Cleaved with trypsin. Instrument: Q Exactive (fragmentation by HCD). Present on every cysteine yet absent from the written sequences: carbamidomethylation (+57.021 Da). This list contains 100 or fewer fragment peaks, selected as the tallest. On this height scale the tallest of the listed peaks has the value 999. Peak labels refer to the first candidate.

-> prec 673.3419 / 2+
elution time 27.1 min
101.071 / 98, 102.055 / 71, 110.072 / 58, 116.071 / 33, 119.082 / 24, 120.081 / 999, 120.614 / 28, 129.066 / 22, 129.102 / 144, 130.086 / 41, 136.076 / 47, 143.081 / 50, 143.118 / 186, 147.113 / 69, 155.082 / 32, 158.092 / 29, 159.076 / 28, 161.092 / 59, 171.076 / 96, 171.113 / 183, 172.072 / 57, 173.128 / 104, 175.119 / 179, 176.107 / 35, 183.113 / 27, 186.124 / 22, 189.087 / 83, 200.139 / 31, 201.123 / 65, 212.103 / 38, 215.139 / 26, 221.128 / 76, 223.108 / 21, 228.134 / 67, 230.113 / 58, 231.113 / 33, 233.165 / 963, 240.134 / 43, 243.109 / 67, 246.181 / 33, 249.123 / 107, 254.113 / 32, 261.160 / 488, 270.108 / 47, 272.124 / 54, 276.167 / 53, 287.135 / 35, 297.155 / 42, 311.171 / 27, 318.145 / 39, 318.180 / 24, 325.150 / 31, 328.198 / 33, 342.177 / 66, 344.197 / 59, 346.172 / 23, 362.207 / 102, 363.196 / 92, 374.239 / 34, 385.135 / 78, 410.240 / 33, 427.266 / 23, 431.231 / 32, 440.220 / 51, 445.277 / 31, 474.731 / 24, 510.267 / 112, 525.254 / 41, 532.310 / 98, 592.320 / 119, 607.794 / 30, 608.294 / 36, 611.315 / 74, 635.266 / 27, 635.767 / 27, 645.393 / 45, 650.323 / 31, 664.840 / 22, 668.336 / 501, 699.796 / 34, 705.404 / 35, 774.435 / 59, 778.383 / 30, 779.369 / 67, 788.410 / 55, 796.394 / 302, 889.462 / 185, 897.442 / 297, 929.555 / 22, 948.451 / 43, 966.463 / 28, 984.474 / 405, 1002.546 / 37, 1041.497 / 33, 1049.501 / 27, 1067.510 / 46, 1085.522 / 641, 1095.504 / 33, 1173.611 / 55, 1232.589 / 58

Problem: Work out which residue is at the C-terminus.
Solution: Arginine, i.e. R.

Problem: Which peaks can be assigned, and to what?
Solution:
120.081	immonium F
233.165	a2
1085.522	y10
668.336	y6
261.160	b2
984.474	y9
796.394	y7
897.442	y8
175.119	y1
510.267	y4
249.123	int FT
362.207	b3
101.071	immonium Q
171.076	int TS-H2O
363.196	y3
189.087	int TS
221.128	int FT-CO
611.315	y5
779.369	y7-NH3
344.197	b3-H2O
161.092	int TS-CO
230.113	int TQ
1232.589	y11
276.167	y2
440.220	y8-H2O++
1067.510	y10-H2O
212.103	int TQ-H2O
608.294	y11-H2O++ isotope
287.135	int TQG
231.113	int FT-H2O
431.231	b4-H2O
650.323	y6-H2O
778.383	y7-H2O
607.794	y11-H2O++
158.092	y1-NH3
966.463	b9-NH3
159.076	int GT
346.172	y3-NH3

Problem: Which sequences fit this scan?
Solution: LFTSTQGTFSTR
Probability correct: 0.99
Other possibilities: nothing close

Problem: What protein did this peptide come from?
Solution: L-fuculose phosphate aldolase FucA (fucA, L7VR51, Thermoclostridium stercorarium), residues 244 to 255.